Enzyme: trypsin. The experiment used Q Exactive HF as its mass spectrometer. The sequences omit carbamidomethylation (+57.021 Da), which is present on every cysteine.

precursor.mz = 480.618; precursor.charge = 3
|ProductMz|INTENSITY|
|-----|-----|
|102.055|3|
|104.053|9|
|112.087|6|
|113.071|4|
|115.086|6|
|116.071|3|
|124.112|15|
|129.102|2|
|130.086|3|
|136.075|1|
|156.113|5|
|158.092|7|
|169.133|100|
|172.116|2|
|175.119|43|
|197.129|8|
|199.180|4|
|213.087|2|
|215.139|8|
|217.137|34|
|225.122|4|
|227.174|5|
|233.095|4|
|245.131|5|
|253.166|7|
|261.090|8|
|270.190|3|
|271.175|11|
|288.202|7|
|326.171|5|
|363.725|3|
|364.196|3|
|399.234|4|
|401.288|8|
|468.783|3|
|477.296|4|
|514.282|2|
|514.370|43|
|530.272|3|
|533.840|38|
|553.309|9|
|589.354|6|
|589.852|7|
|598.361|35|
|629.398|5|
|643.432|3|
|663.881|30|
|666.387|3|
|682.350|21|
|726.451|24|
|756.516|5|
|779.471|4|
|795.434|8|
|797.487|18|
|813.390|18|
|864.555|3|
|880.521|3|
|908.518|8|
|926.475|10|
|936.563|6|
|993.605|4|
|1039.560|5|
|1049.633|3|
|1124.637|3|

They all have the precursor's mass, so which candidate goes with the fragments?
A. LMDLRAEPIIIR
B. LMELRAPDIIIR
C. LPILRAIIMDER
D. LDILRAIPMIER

It is B, LMELRAPDIIIR. Matching b and y ions: 9 for A, 15 for B, 2 for C and 2 for D.

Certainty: almost certain
Fragment annotation:
| m/z | ion |
|---|---|
| 102.055 | immonium E |
| 104.053 | immonium M |
| 112.087 | immonium R-NH3 |
| 158.092 | y1-NH3+ |
| 175.119 | y1+ |
| 199.180 | int(II-CO) |
| 213.087 | int(PD) |
| 217.137 | a2+ |
| 227.174 | int(II) |
| 233.095 | int(ME-CO) |
| 245.131 | b2+ |
| 261.090 | int(ME) |
| 270.190 | y2-H2O+ |
| 271.175 | y2-NH3+ |
| 288.202 | y2+ |
| 326.171 | int(PDI) |
| 363.725 | y6++ |
| 399.234 | int(ELR) |
| 401.288 | y3+ |
| 468.783 | y8-NH3++ |
| 477.296 | y8++ |
| 514.370 | y4+ |
| 530.272 | int(MELR) |
| 533.840 | y9++ |
| 589.354 | y10-H2O++ |
| 589.852 | y10-NH3++ |
| 598.361 | y10++ |
| 629.398 | y5+ |
| 663.881 | y11++ |
| 726.451 | y6+ |
| 779.471 | y7-H2O+ |
| 797.487 | y7+ |
| 926.475 | b8+ |
| 936.563 | y8-NH3+ |
| 1039.560 | b9+ |